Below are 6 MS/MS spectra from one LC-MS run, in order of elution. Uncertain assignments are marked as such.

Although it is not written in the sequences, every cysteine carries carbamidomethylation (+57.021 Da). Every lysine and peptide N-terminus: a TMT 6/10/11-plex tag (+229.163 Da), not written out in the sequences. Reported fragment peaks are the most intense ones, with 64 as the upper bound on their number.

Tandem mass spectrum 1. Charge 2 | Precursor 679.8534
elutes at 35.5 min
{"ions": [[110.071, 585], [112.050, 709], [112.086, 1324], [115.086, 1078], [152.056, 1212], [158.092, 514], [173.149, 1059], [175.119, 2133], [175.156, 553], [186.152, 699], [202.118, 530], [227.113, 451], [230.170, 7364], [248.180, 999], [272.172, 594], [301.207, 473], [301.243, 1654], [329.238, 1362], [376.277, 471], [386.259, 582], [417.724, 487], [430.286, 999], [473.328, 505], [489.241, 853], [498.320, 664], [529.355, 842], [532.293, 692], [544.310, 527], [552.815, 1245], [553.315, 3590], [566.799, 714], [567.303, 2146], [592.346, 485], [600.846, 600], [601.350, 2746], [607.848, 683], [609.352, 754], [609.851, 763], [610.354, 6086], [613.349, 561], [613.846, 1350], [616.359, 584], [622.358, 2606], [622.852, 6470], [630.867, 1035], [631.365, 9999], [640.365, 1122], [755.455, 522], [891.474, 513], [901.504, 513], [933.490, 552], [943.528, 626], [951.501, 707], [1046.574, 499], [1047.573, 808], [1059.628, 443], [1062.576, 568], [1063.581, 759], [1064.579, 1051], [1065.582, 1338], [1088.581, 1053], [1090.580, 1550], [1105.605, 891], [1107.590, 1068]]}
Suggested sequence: VTVSRASSS[Phospho]R (0.45); or VTVSRASS[Phospho]SR (0.25); or VTVSRAS[Phospho]SSR (0.20)
Too few site-determining ions to place the modification firmly.
Protein match: Lamin-B1 (LMNB1, P20700)
Species: Homo sapiens
Annotated peaks, assuming the first:
175.119,y1 +R
329.238,b1 +V
430.286,b2 +T
529.355,b3 +V
158.092,y1-NH3
489.241,y5-H3PO4
755.455,b5-NH3
301.243,a1
630.867,precursor-H3PO4(2+)
112.086,immonium R-NH3
230.170,whole tag

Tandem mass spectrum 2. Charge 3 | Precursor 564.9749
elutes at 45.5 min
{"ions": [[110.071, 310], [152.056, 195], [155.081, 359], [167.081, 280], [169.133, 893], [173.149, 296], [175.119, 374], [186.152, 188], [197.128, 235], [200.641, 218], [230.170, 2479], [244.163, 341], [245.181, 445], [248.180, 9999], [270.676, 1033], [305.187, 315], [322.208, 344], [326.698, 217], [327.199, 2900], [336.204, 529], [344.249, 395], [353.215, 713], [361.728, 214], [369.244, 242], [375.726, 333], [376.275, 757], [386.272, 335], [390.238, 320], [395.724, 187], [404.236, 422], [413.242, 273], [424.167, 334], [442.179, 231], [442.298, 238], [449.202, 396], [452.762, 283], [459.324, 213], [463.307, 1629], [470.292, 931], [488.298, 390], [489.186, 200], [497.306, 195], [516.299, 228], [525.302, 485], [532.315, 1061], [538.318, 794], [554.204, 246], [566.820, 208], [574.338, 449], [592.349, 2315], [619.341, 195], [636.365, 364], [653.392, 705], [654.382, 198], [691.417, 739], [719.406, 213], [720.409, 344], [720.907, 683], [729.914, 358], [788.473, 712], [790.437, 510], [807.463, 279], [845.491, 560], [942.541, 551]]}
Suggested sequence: RTPS[Phospho]PGPVESK (0.98)
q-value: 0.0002
Protein match: Protein FAM83B (FAM83B, Q5T0W9)
Species: Homo sapiens
Annotated peaks:
376.275,y1 +K
463.307,y2 +S
592.349,y3 +E
691.417,y4 +V
788.473,y5 +P
845.491,y6 +G
942.541,y7 +P
386.272,b1 +R
244.163,b2(2+) +T
574.338,y3-H2O
470.292,b2-NH3
653.392,b4-H3PO4
327.199,b4-H3PO4(2+)
375.726,b5-H3PO4(2+)
807.463,b6-H3PO4
404.236,b6-H3PO4(2+)
452.762,b7-H3PO4(2+)
566.820,b9-H3PO4(2+)
459.324,a2
532.315,precursor-H3PO4(3+)
230.170,whole tag

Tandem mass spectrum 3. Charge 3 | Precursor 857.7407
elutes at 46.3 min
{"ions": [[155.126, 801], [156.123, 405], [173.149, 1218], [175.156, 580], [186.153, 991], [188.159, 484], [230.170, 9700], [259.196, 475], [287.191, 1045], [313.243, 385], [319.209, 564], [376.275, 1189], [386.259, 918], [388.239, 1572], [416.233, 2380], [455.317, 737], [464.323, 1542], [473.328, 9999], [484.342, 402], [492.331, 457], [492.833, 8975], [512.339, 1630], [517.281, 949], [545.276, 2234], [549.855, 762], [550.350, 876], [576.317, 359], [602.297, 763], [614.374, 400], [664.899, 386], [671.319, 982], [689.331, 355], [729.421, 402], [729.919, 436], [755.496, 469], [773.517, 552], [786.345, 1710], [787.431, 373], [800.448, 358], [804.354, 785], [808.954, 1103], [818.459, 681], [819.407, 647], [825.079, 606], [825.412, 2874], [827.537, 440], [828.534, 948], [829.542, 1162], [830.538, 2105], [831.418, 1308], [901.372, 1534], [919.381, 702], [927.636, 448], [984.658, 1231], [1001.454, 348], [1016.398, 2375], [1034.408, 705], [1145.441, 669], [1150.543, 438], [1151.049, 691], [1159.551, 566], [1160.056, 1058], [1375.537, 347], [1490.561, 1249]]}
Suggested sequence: GEEGSDDDET[Phospho]ENGPKPK (0.50); or GEEGS[Phospho]DDDETENGPKPK (0.50)
Too few site-determining ions to place the modification firmly.
Protein match: RNA polymerase-associated protein CTR9 homolog (CTR9, Q6PD62)
Species: Homo sapiens
Annotated peaks, assuming the first:
376.275,y1 +K
473.328,y2 +P
927.636,y4 +PK
464.323,y4(2+)
984.658,y5 +G
492.833,y5(2+)
549.855,y6(2+) +N
614.374,y7(2+) +E
287.191,b1 +G
416.233,b2 +E
545.276,b3 +E
602.297,b4 +G
689.331,b5 +S
804.354,b6 +D
919.381,b7 +D
1034.408,b8 +D
455.317,y2-H2O
671.319,b5-H2O
786.345,b6-H2O
901.372,b7-H2O
1016.398,b8-H2O
1145.441,b9-H2O
1375.537,b11-H3PO4
259.196,a1
388.239,a2
517.281,a3
825.079,precursor-H3PO4(3+)
512.339,int GPK
230.170,whole tag

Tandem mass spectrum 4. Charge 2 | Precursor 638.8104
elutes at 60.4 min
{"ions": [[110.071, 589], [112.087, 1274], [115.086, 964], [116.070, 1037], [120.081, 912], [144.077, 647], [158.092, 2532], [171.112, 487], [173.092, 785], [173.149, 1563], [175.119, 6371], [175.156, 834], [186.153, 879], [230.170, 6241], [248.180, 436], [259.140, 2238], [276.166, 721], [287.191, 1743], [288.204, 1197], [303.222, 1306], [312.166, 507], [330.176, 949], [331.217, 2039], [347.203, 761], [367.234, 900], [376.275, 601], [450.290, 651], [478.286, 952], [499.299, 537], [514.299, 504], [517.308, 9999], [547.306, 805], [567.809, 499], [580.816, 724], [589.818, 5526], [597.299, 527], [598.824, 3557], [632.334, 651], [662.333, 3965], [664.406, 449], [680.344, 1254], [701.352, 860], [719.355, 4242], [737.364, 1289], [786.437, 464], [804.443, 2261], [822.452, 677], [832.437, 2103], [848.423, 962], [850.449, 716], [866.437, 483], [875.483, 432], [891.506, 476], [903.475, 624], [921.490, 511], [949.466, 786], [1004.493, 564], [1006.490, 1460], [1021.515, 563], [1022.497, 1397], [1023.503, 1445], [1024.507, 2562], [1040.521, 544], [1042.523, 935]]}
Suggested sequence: TFS[Phospho]DGLATR (0.99)
Protein match: Pleckstrin homology-like domain family B member 1 (PHLDB1, Q86UU1)
Species: Homo sapiens
Annotated peaks:
175.119,y1 +R
276.166,y2 +T
347.203,y3 +A
517.308,y5 +GL
632.334,y6 +D
331.217,b1 +T
478.286,b2 +F
158.092,y1-NH3
259.140,y2-NH3
330.176,y3-NH3
499.299,y5-H2O
701.352,y7-H3PO4
848.423,y8-H3PO4
547.306,b3-H3PO4
662.333,b4-H3PO4
719.355,b5-H3PO4
832.437,b6-H3PO4
903.475,b7-H3PO4
303.222,a1
450.290,a2
589.818,precursor-H3PO4(2+)
171.112,int GL
173.092,int AT
112.087,immonium R-NH3
120.081,immonium F
230.170,whole tag

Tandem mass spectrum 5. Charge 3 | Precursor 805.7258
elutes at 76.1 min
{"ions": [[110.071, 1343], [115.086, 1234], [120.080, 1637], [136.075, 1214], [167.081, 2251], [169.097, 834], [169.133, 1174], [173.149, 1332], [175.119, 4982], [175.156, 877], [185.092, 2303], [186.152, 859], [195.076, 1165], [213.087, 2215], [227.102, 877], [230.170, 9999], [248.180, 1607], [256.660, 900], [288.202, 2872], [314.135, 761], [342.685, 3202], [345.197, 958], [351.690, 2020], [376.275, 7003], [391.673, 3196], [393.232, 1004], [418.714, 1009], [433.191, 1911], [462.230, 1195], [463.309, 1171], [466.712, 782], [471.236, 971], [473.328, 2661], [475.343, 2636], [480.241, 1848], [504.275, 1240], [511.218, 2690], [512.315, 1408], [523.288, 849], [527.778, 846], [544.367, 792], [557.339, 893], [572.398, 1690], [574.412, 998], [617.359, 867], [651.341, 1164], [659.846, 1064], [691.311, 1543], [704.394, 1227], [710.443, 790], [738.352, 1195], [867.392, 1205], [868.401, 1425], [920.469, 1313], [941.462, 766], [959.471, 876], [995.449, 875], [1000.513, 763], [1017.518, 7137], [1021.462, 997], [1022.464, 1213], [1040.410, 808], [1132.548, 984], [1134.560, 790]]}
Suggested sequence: RGS[Phospho]GDTSSLIDPDTSLSELR (0.95)
Protein match: Leucine-rich repeat flightless-interacting protein 2 (LRRFIP2, Q9Y608)
Species: Homo sapiens
Annotated peaks:
175.119,y1 +R
288.202,y2 +L
504.275,y4 +SE
617.359,y5 +L
704.394,y6 +S
920.469,y8 +DT
1017.518,y9 +P
1132.548,y10 +D
391.673,b5(2+)
512.315,b3-H3PO4
256.660,b3-H3PO4(2+)
342.685,b5-H3PO4(2+)
433.191,b6-H2O(2+)
959.471,b8-H3PO4
480.241,b8-H3PO4(2+)
691.311,b11-NH3(2+)
314.135,int PDT
230.170,whole tag

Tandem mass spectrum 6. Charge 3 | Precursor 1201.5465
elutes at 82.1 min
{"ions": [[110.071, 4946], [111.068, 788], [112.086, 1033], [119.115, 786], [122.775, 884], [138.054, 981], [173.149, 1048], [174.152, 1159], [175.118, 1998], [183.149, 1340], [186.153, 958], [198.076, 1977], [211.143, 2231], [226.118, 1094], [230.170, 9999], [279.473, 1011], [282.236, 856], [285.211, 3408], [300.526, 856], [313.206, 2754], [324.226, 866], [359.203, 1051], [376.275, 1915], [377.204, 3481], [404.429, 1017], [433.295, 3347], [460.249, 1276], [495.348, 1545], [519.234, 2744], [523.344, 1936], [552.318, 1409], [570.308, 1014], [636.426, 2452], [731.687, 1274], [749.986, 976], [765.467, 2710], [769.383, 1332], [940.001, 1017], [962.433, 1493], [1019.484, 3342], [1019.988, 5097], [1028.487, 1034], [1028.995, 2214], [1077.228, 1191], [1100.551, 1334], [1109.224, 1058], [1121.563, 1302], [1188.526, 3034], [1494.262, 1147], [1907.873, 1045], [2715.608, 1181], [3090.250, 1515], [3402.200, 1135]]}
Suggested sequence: M[Oxidation]PLLELGGETT[Phospho]PPLSTERS[Phospho]PEAVGSECPSR (0.35); or M[Oxidation]PLLELGGET[Phospho]TPPLSTERS[Phospho]PEAVGSECPSR (0.05); or M[Oxidation]PLLELGGETT[Phospho]PPLS[Phospho]TERSPEAVGSECPSR (0.05)
Too few site-determining ions to place the modification firmly.
Annotated peaks, assuming the first:
175.118,y1 +R
359.203,y3 +PS
519.234,y4 +C
962.433,y9
1188.526,y11 +PE
377.204,b1 +M[Oxidation]
1019.484,y19-H3PO4(2+)
523.344,b3-CH4SO
636.426,b4-CH4SO
765.467,b5-CH4SO
112.086,immonium R-NH3
230.170,whole tag
1019.988,y19-H3PO4(2+)+i

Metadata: Species of origin: Homo sapiens. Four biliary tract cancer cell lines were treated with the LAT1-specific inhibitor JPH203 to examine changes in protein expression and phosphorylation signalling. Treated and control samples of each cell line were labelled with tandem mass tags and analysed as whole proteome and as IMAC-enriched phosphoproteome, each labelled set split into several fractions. The sample: strain: HuCCT1; material: biliary tract cancer cells; extract: IMAC phosphopeptide enrichment. Peptides were generated by digestion with trypsin. Acquired on Q Exactive.